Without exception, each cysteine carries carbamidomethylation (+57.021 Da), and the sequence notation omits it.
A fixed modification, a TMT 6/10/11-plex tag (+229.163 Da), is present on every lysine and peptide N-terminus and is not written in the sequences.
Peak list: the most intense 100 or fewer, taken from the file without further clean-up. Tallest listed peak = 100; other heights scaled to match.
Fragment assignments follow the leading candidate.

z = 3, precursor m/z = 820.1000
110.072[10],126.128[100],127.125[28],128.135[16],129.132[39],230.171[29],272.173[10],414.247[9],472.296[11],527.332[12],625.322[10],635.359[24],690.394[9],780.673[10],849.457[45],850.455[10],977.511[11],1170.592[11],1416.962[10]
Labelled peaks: 272.173 y2 +PR, 414.247 y4 +AA, 527.332 y5 +I, 690.394 y6 +Y, 1170.592 y10, 472.296 b2 +IE, 635.359 b3 +Y, 849.457 b5 +VD, 977.511 b7 +AG, 110.072 imm H, 230.171 tag ion, 126.128 tag reporter, 127.125 tag reporter, 128.135 tag reporter, 129.132 tag reporter, 850.455 b5+i
Peptide call: IEYVDAGTPITNQHYIAAPR
Match confidence: fairly confident, 90%
Formula: C108[13C]4H173N28[15N]O33; Theoretical neutral mass: 2457.2855 Da; Error: -3.0 ppm; Explained intensity: 93%; Bonds covered: 9 of 19; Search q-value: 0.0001; Protein: All-trans-retinol 13,14-reductase (retsat, Q5BLE8); Stretches of unproven order: I1-E2, V4-D5, A6-G7, T8-I10, T11-H14, P19-R20

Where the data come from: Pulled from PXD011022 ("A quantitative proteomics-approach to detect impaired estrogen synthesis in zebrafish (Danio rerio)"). Organism of origin: Danio rerio. Sample details: material: liver; time: 21 days exposure. Proteolytic enzyme: trypsin. Tandem mass spectra were obtained on Q Exactive.